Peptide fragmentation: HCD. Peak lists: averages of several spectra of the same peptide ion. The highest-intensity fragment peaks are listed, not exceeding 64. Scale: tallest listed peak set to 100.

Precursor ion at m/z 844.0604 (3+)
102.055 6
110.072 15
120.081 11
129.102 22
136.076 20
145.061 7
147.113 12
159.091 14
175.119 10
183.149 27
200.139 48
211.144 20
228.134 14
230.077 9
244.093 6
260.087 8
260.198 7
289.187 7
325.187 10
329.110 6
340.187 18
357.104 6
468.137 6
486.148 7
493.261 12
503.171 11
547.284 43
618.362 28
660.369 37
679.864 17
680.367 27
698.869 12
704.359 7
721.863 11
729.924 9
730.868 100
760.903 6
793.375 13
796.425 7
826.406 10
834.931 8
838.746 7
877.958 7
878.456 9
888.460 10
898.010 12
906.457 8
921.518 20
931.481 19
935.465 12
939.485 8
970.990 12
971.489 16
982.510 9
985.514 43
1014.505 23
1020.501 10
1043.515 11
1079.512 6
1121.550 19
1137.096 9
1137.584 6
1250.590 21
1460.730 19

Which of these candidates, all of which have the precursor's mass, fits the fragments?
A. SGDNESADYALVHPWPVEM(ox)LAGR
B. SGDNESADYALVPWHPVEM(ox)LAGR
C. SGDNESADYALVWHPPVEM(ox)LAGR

C, which is SGDNESADYALVWHPPVEM(ox)LAGR.

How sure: very high, 99%
Interpreted peaks: 102.055 [Imm-E], 110.072 [Imm-H], 136.076 [Imm-Y], 145.061 [b(2)], 159.091 [Imm-W], 175.119 [y(1)], 260.087 [b(3)], 357.104 [b(4)-NH3], 486.148 [b(5)-NH3], 493.261 [y(9)^2+], 503.171 [b(5)], 704.359 [y(12)^2+], 760.903 [y(13)^2+], 796.425 [y(14)^2+], 877.958 [y(15)^2+], 878.456 [y(15)^2+ isotope], 888.460 [y(8)], 921.518 [y(9)-CH4SO], 935.465 [y(16)^2+], 970.990 [y(17)^2+], 971.489 [y(17)^2+ isotope], 982.510 [y(18)-CH4SO^2+], 985.514 [y(9)], 1014.505 [y(18)^2+]